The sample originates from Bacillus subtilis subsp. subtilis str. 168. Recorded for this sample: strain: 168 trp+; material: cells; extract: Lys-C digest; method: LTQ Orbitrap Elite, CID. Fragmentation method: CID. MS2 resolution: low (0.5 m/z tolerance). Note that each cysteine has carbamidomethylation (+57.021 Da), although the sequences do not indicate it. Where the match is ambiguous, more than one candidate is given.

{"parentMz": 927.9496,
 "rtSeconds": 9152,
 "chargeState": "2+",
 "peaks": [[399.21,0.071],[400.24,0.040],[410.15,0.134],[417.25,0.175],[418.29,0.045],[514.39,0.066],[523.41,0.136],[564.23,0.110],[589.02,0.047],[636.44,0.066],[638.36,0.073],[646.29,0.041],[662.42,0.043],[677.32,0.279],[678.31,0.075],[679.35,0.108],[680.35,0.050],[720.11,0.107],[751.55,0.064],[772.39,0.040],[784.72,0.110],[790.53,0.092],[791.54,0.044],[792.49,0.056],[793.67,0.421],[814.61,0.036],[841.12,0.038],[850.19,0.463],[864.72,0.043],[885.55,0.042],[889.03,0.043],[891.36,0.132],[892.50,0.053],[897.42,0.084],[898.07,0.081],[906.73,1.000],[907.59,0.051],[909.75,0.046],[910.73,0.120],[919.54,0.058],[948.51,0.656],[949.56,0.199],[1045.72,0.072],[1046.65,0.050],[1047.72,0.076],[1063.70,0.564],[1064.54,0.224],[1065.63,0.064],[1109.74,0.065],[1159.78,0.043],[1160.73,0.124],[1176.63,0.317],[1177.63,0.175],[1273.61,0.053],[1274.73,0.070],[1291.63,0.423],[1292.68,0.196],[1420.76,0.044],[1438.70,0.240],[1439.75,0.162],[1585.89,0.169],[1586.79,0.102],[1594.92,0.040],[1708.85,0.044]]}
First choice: [Carbamyl]-LIFFDIDGTIYDHDK
Match confidence: likely, 80%
Alternative assignments: something else (long shot, 20%)
Marked peaks: b3 (417.25), b3 isotope (418.29), y4 (514.39), y9-H2O^2 (523.41), b4 (564.23), y10^2 (589.02), y11^2 (646.29), y5 (677.32), y5 isotope (678.31), b5 (679.35), b5 isotope (680.35), y12^2 (720.11), y6-H2O (772.39), y6 (790.53), y6 isotope (791.54), b6 (792.49), y13^2 (793.67), y14^2 (850.19), y7 (891.36), y7 isotope (892.50), y8 (948.51), y8 isotope (949.56), y9 (1063.70), y9 isotope (1064.54), b10-H2O (1160.73), y10 (1176.63), y10 isotope (1177.63), y11-H2O (1273.61), y11-NH3 (1274.73), y11 (1291.63), y11 isotope (1292.68), y12-H2O (1420.76), y12 (1438.70), y12 isotope (1439.75), y13 (1585.89), y13 isotope (1586.79), b14 (1708.85)